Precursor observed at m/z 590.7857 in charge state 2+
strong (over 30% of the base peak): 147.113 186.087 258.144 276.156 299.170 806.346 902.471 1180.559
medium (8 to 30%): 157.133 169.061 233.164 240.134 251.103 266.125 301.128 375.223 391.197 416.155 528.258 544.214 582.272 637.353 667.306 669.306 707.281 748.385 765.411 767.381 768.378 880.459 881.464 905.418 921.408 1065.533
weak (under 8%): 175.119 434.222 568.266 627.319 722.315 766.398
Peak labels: 147.113 is y_1 +K; 276.156 is y_2 +E; 375.223 is y_3 +V; 637.353 is y_5 +YV; 765.411 is y_6 +Q; 902.471 is y_7 +H; 1065.533 is y_8 +Y; 416.155 is b_3 +N(+0.98)YH; 544.214 is b_4 +Q; 707.281 is b_5 +Y; 806.346 is b_6 +V; 905.418 is b_7 +V; 258.144 is y_2-H2O; 748.385 is y_6-NH3; 251.103 is a_2; 582.272 is precursor-NH3++; 1180.559 is precursor; 266.125 is int HQ; 301.128 is int YH; 391.197 is int QYV; 528.258 is int HQYV
Candidate: N(+0.98)YHQYVVEK (prob. 98%)
Calculated mass: 1179.5560 Da | Mass error: +0.7 ppm | Bond coverage: 8 of 8 | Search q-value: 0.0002 | Organism: Caenorhabditis elegans | Measured neutral mass: 1179.557 Da | Order taken from the database: none

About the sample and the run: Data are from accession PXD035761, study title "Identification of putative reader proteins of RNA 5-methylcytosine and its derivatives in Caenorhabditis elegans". Sample from Caenorhabditis elegans. The sample: material: whole worm lysate, RNA bait pulldown; time: gravid adult; medium: NGM plates with E. coli HB101. The sample was digested using trypsin. Which instrument? Q Exactive. Where isotope peaks gave a fragment's charge, it was converted to its singly charged m/z.